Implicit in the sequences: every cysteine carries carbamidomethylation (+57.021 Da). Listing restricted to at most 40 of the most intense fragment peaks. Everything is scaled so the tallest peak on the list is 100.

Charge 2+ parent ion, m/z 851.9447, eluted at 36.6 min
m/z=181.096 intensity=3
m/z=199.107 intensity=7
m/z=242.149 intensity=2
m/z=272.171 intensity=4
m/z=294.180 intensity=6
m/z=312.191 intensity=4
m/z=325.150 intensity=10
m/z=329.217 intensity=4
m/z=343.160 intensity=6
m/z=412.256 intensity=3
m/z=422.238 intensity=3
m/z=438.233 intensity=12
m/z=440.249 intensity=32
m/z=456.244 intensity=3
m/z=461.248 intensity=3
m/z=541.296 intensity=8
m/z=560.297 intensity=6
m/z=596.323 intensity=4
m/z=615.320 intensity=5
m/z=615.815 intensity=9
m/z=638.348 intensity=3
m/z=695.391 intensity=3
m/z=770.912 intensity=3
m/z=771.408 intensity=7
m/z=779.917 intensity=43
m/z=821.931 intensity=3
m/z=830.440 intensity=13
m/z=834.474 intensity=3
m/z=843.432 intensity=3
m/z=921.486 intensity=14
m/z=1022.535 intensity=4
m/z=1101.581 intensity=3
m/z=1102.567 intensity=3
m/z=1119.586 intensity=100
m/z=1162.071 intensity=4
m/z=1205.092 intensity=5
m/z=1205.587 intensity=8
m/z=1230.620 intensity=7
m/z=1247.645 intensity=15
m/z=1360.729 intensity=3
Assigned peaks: 181.10 int PT-H2O; 199.11 int PT; 242.15 int LQ; 294.18 int PTL-H2O; 312.19 int PTL; 325.15 b3-H2O; 343.16 b3; 438.23 b4-H2O; 440.25 int PTLQ; 456.24 b4; 461.25 y8^2; 560.30 y10^2; 596.32 y5; 615.32 y11-H2O^2; 615.82 y11-NH3^2; 638.35 int PTLQPT; 695.39 y6; 770.91 y14-H2O^2; 771.41 y14-NH3^2; 779.92 y14^2; 843.43 p-NH3^2; 921.49 y8; 1022.54 y9; 1101.58 y10-H2O; 1102.57 y10-NH3; 1119.59 y10; 1230.62 y11-NH3; 1247.65 y11; 1360.73 y12
Potential peptides:
#1 [Carbamyl]-TPTLQPTPEVHNGLR, very strong, 99%
Backbone bonds with an ion: 8 of 14
Observed mass: 1701.875 Da
Order not shown by the fragments: P2-T3, P8-E9, H11-R15

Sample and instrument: This sample is of Homo sapiens origin. Sample conditions: strain: BT-474; material: cultured breast cancer cells; extract: full proteome, hydrophilic strong anion exchange fractionation; fraction: 4. The sample was digested using trypsin. Fragmentation | HCD.